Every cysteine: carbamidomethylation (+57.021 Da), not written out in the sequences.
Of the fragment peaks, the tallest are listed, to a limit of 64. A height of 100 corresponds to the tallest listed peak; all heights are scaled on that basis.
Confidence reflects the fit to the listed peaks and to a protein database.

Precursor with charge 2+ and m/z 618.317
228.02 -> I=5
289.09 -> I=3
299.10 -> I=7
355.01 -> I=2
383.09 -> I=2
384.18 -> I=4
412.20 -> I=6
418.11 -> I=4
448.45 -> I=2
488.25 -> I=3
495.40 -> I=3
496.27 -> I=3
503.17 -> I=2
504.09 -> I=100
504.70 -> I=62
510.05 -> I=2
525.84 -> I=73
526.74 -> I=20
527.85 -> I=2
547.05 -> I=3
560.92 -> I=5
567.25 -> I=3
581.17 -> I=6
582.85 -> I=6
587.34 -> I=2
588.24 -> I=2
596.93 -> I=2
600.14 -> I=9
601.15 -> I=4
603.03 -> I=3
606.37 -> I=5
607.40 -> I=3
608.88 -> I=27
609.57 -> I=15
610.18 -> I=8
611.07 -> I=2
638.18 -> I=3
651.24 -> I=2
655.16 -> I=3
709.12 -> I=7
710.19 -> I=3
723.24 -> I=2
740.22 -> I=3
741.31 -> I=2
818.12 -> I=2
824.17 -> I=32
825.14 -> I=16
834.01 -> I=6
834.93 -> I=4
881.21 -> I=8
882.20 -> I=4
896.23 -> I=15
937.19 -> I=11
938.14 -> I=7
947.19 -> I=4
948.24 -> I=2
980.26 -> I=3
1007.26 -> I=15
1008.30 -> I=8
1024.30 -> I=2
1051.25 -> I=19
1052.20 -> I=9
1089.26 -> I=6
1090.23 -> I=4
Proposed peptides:
* ALNLDQYEAAK (confidence 0.99)
Molecular formula: C54H86N14O19
Theoretical neutral mass: 1234.6194 Da
Bonds covered: 8 of 10
Protein match: UVR domain-containing protein (KP509_05G055800, A0A8T2UT80)
Residues: 119-129
Species: Ceratopteris richardii
Measured neutral mass: 1234.619 Da
Marked peaks:
289.09	y3
299.10	b3
384.18	a4
412.20	b4
418.11	y4
510.05	b5-NH3
525.84	y9 2+
581.17	y5
608.88	precursor-H2O 2+
610.18	precursor-NH3 2+
638.18	b6-NH3
655.16	b6
709.12	y6
710.19	y6 13C
818.12	b7
824.17	y7
825.14	y7 13C
937.19	y8
938.14	y8 13C
947.19	b8
948.24	b8 13C
1051.25	y9
1052.20	y9 13C
1089.26	b10
1090.23	b10 13C

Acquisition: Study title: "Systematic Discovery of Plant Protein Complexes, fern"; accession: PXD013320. Taxon: Ceratopteris richardii. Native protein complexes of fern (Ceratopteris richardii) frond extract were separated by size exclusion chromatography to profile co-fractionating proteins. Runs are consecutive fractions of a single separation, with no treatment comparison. The sample: run type: fraction series; material: frond extract; extract: native extract, size exclusion chromatography. Enzyme used for proteolysis: trypsin. Instrument for these spectra: Orbitrap Fusion. Fragment m/z values are accurate only to about 0.5.